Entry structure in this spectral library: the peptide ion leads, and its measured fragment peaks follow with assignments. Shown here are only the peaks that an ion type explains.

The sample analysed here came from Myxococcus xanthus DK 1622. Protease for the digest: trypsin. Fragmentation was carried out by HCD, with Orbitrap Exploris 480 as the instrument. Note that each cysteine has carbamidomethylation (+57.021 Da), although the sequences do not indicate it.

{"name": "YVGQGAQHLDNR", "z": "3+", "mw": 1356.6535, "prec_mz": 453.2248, "Mz": [263.140,272.133,289.162,314.146,404.190,447.210,455.729,511.252,517.272,539.758,548.268,597.806,654.332,782.396,910.447], "h": [143,70,596,69,72,50,410,187,222,188,999,218,313,113,278], "annotation": ["b2","y2-NH3","y2","int GQGA","y3","y8-NH3^2","y8^2","y9-NH3^2","y4","y10-NH3^2","y10^2","y11^2","y5","y6","y8"]}
Conf.: 99%

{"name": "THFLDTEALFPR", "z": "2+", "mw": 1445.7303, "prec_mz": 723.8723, "Mz": [255.145,272.171,285.133,368.172,386.182,419.238,499.266,603.365,614.293,664.341,673.349,714.873,732.402,815.446,833.451,948.480,1028.492,1061.562,1175.585,1208.631], "h": [26,94,28,26,443,69,51,75,39,34,233,91,51,50,205,349,33,464,36,999], "annotation": ["y2-NH3","y2","int HF","b3-H2O","b3","y3","b4","y5","b5","y11-H2O^2","y11^2","parent-H2O^2","y6","y7-H2O","y7","y8","b9","y9","b10","y10"]}
Conf.: 99%

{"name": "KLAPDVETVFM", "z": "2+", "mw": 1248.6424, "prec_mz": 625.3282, "Mz": [296.196,297.127,312.156,313.223,418.730,427.735,441.195,542.249,616.824,641.312,836.456,854.465,925.534,935.517,953.532,1100.611], "h": [152,884,127,85,152,65,108,84,127,82,320,331,144,356,999,288], "annotation": ["b3-NH3","y2","int PDV","b3","b8-H2O^2","b8^2","int PDVE","int PDVET","parent-NH3^2","int PDVETV","b8-H2O","b8","a9","b9-H2O","b9","b10"]}
Conf.: 99%